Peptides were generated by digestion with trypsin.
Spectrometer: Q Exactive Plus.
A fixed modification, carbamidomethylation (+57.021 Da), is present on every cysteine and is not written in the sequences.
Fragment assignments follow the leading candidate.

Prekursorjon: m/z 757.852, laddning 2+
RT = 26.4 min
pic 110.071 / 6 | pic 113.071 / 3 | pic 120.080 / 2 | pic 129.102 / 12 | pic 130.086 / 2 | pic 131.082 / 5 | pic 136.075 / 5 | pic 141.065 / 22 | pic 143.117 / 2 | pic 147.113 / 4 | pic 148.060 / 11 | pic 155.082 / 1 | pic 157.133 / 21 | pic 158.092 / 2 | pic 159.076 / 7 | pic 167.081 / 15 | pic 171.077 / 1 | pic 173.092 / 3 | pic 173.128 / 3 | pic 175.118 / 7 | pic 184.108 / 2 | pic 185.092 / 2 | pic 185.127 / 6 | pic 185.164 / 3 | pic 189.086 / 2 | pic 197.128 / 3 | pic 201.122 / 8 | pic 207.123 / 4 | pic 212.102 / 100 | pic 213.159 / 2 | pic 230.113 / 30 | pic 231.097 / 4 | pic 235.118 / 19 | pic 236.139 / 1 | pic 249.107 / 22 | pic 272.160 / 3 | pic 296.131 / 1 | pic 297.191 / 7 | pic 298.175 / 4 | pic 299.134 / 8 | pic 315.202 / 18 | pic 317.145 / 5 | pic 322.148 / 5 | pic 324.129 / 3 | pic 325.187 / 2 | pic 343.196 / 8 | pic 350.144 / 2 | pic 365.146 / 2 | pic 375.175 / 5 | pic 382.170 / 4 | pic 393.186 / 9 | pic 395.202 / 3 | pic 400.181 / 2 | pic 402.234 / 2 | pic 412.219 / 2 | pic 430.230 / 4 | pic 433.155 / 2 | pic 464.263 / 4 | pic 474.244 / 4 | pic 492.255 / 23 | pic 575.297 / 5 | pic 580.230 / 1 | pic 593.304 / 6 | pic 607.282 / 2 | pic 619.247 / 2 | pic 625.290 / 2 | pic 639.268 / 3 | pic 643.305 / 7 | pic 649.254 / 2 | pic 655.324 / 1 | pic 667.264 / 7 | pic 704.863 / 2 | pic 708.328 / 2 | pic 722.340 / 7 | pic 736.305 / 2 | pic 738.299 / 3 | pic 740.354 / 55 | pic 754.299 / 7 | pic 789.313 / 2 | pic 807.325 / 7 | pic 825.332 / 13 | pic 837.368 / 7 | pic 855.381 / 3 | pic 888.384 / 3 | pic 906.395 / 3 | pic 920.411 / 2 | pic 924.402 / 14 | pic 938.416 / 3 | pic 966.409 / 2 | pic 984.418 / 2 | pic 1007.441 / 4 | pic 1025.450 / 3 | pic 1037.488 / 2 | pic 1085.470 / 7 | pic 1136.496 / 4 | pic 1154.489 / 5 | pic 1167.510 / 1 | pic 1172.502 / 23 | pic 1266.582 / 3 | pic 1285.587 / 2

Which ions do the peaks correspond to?
110.071 (immonium H) | 131.082 (a2) | 141.065 (b2-H2O) | 148.060 (y1) | 155.082 (int TA-H2O) | 157.133 (int AI-CO) | 159.076 (b2) | 171.077 (int ST-H2O) | 173.092 (int TA) | 173.128 (int IS-CO) | 185.127 (int AI) | 189.086 (int ST) | 201.122 (int IS) | 207.123 (int PH-CO) | 212.102 (b3-H2O) | 230.113 (b3) | 231.097 (y2-H2O) | 235.118 (int PH) | 249.107 (y2) | 272.160 (int AIS) | 315.202 (a4) | 322.148 (int PHS) | 325.187 (b4-H2O) | 343.196 (b4) | 350.144 (int DPH) | 393.186 (int PHSA) | 395.202 (int HSAV) | 402.234 (a5) | 412.219 (b5-H2O) | 430.230 (b5) | 433.155 (int STED) | 492.255 (int PHSAV) | 593.304 (int PHSAVT) | 625.290 (y6-H2O) | 643.305 (y6) | 722.340 (y7-H2O) | 740.354 (y7) | 837.368 (y8-H2O) | 855.381 (y8) | 966.409 (y9-H2O) | 984.418 (y9) | 1085.470 (y10) | 1154.489 (y11-H2O) | 1172.502 (y11) | 1266.582 (b13) | 1285.587 (y12)

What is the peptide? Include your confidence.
{"GTAISTEDPHSAVTE": "99%"}

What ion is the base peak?
m/z 212.102 is assigned as b3-H2O, that is, the first 3 residues (GTA), charge 1+ after loss of water.

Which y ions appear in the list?
y1, y2, y6, y7, y8, y9, y10, y11 and y12.

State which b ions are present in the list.
b2, b3, b4, b5 and b13.

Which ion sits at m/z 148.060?
The ion y1 gives the peak at m/z 148.060; it corresponds to the last residue (E), charge 1+.